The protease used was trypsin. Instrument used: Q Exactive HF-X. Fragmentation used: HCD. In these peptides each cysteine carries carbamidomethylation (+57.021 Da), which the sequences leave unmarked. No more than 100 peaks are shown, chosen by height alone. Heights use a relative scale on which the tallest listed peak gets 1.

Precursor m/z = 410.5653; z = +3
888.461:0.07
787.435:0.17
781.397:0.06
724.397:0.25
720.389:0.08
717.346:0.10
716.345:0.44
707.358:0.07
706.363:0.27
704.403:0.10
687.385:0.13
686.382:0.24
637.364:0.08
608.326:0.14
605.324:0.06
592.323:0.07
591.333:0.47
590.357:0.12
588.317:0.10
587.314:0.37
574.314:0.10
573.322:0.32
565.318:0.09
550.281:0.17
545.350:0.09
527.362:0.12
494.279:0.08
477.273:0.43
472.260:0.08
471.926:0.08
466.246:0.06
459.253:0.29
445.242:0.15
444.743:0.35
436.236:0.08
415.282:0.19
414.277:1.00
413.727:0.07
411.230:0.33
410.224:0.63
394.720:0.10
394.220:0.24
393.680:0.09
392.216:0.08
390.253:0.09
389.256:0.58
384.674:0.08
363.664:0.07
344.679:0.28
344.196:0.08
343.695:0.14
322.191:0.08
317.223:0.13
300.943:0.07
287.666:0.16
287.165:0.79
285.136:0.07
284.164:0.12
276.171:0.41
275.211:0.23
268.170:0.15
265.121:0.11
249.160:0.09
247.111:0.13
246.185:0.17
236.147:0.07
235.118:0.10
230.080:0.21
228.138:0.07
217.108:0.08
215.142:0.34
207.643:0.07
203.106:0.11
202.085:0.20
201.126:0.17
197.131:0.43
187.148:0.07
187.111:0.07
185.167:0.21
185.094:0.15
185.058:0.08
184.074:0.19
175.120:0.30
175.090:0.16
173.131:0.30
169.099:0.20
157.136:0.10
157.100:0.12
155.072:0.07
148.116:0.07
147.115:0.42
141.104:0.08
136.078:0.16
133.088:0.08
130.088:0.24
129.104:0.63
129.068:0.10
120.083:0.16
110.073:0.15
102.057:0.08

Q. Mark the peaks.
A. 175.120 y1+, 322.191 y2+, 459.253 y3+, 587.314 y4+, 686.382 y5+, 343.695 y5++, 787.435 y6+, 394.220 y6++, 444.743 y7++, 494.279 y8++, 436.236 y7-NH3++, 102.057 a1+, 215.142 a2+, 110.073 imm. H, 120.083 imm. F, 344.196 y5++ isotope, 394.720 y6++ isotope, 445.242 y7++ isotope, 588.317 y4+ isotope, 687.385 y5+ isotope

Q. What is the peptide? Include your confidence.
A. EIVTTVQHFR
Certainty: near certain, 99%